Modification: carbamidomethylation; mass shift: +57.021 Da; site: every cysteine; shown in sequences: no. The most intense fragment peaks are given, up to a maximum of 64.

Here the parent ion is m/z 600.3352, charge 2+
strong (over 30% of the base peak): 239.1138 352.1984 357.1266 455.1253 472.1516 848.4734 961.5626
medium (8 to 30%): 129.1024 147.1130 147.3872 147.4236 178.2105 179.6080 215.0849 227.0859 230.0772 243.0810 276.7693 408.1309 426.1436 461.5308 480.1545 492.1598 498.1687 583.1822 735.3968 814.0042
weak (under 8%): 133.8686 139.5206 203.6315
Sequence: THIISLDTTAK (0.90)
Modifications: none
Precursor error: +0.1 ppm
Intensity explained: 39%
Bond coverage: 3 of 10
Protein: Adenomatous polyposis coli homolog (LOC113493222, A0A7E5VF33)
Taxon: Trichoplusia ni
Order not fixed by the main ion series: T1-H2, I4-A10
Marked peaks: 147.1130 (y1), 848.4734 (y8), 961.5626 (y9), 239.1138 (b2), 352.1984 (b3), 129.1024 (y1-H2O)

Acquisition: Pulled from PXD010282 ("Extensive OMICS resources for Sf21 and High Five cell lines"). Species in the dataset: Spodoptera frugiperda and Trichoplusia ni. The sample: strain: High Five; material: cells; extract: tryptic peptides, high pH reversed-phase prefractionated; method: MaxQuant Andromeda peak list, HCD FTMS. Proteolysis: trypsin. The software merged each recognised isotope cluster into one peak at charge 1.